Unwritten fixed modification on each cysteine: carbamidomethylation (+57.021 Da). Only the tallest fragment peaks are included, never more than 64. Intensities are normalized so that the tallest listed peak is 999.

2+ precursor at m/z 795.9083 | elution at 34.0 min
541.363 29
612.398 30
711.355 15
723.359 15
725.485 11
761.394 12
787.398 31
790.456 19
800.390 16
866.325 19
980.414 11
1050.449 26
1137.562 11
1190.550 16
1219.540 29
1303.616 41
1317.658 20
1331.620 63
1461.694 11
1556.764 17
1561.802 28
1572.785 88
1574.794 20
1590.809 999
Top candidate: AVSNVNDIIAPALIK with an iron(III) ion in place of three protons (+52.911 Da); the site is not settled 0.40; else something else 0.60
Precursor neutral mass: 1589.802 Da
Labelled peaks:
m/z 1590.809: parent
m/z 1331.620: b13
m/z 1303.616: a13
m/z 787.398: parent-NH3++
m/z 612.398: y6
m/z 541.363: y5
m/z 1050.449: b10
m/z 866.325: b8
m/z 725.485: y7

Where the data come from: Sample species: Periconia digitata. Proteomic data were generated to support genome annotation of the fungus Periconia digitata, grown in several liquid media. Mycelium proteins were extracted sequentially with different buffers and analysed by LC-MS/MS. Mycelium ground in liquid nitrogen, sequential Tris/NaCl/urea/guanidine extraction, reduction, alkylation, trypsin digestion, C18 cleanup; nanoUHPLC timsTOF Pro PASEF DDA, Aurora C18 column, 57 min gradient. Recorded for this sample: strain: Y3 (CNCM I-4278); material: mycelium. Digested with trypsin. Which instrument? timsTOF Pro.